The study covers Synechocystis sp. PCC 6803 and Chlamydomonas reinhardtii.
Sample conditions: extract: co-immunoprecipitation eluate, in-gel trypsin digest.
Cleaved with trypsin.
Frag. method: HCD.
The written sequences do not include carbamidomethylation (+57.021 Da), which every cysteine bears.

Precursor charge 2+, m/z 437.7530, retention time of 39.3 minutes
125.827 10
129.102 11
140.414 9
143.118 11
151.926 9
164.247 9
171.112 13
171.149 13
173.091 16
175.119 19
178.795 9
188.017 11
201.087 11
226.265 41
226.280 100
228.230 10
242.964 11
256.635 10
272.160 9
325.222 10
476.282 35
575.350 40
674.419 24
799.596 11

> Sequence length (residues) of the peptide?
Peptide length = 8 residues.

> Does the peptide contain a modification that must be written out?
Nope.

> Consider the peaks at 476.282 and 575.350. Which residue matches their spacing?
The separation is 99.068, consistent with valine (V) at residue mass 99.068.

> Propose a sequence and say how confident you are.
EAVVTSLR (98%)

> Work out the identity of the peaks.
y5 = 575.350, y4 = 476.282, y6 = 674.419, y1 = 175.119, a2 = 173.091, b2 = 201.087, a3 = 272.160

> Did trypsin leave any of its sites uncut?
None.

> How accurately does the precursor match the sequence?
Against the calculated m/z of 437.7533, the error is -0.6 ppm.

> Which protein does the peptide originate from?
glutamate synthase (NADH) (CHLRE_13g592200v5, A0A2K3D151, Chlamydomonas reinhardtii), residues 636 to 643.